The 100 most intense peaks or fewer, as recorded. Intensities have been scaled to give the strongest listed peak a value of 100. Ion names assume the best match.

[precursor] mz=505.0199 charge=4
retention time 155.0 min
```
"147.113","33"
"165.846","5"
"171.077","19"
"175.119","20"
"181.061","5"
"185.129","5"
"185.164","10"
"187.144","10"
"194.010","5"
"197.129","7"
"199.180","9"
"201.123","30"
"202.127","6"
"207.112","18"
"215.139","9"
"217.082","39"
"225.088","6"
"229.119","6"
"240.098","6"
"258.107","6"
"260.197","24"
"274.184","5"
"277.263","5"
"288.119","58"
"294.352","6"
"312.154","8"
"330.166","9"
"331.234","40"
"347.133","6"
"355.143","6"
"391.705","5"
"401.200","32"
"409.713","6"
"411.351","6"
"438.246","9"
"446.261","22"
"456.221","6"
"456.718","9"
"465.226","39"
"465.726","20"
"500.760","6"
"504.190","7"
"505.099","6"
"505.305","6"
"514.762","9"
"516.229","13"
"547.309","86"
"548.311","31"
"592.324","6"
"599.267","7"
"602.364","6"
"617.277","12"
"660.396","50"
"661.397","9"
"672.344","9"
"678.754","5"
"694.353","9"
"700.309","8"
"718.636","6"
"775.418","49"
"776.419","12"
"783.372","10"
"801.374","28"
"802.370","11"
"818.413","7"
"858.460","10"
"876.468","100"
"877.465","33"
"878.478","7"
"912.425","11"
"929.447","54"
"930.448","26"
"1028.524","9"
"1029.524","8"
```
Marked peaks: y1 +K at 147.11, y2 +I at 260.20, y3 +A at 331.23, y4 +D at 446.26, y5 +T at 547.31, y6 +I at 660.40, y7 +D at 775.42, y8 +T at 876.47, b4 at 438.25, b6 +SF at 672.34, b7++ +E at 401.20, b8 +Q at 929.45, b8++ at 465.23, b9 +V at 1028.52, b9++ at 514.76, y8-H2O at 858.46, b7-H2O at 783.37, b8-NH3 at 912.43, b8-H2O++ at 456.22, b8-NH3++ at 456.72, prec-NH3++++ at 500.76, internal AI at 185.13, internal LT-CO at 187.14, internal LT-H2O at 197.13, internal DI-CO at 201.12, internal LT at 215.14, internal TD at 217.08, internal DI at 229.12, internal EQ-H2O at 240.10, internal EQ at 258.11, internal TDA at 288.12, internal LTD-H2O at 312.15, internal LTD at 330.17, internal DI-CO 13C at 202.13, b8++ 13C at 465.73, y5 13C at 548.31, y6 13C at 661.40, y7 13C at 776.42, y8 13C at 877.47, b8 13C at 930.45, b9 13C at 1029.52
Best candidate: KTAHSFEQVLTDITDAIK
Estimated probability: 99%
PTMs: none | Formula: C89H145N23O30 | Precursor error: -1.1 ppm | Intensity explained: 77% | Backbone bonds with an ion: 13 of 17 | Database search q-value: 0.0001 | From protein: Serine/threonine-protein kinase DCLK1 (Dclk1, Q9JLM8) | Taxon: Mus musculus | Order not shown by the fragments: K1-H4, S5-F6

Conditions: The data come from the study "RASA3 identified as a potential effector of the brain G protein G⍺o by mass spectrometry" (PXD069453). The biological material was derived from Mus musculus. Recorded for this sample: material: whole brain lysate immunoprecipitate; treatment: control IgG IP; extract: gel plug in-gel tryptic digest. Peptides were generated by digestion with trypsin. Peptides were fragmented with HCD and the spectra were recorded on Q Exactive Plus.